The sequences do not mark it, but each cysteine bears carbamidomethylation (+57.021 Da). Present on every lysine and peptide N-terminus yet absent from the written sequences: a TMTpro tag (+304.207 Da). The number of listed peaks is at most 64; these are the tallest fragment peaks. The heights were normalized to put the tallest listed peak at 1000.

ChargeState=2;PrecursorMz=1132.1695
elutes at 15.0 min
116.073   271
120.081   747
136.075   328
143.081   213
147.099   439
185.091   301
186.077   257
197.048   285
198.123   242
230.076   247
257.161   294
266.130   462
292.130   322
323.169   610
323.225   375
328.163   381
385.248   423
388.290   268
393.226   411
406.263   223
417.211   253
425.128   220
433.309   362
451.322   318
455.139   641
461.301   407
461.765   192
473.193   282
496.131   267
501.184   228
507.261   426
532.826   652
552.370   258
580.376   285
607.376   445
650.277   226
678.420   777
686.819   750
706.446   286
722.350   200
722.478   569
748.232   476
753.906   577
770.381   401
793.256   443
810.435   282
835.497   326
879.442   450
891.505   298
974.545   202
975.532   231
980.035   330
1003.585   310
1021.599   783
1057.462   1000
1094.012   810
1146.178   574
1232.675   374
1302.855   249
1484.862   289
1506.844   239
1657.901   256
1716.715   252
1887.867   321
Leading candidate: GVFVQSVLPYFVATK 0.90
Modifications: only the fixed ones
Formula: C97[13C]14H173N19[15N]4O26
Calculated monoisotopic mass: 2262.3273 Da
Intensity explained: 19%
Bond coverage: 6 of 14
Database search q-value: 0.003
Source protein: Very-long-chain 3-oxoacyl-CoA reductase (HSD17B12, Q53GQ0)
Location: 224-238
Species: Homo sapiens
Order taken from the database: G1-V2, F3-Q5, S6-V7, L8-F11, V12-A13
Ions assigned:
imm(F)	120.081
imm(Y)	136.075
a2+	433.309
y1+	451.322
b2+	461.301
y2+	552.370
a3+	580.376
y4+	722.478
b5+	835.497
b7-H2O+	1003.585
b7+	1021.599

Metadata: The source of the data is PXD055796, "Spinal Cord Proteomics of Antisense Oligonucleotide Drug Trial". The biological source of the sample is Homo sapiens. Conditions of this sample: run type: fraction series; material: spinal cord tissue; extract: high-pH reversed-phase peptide fraction; fraction: 57. The proteins had been digested by trypsin. Setup: Orbitrap Astral, HCD.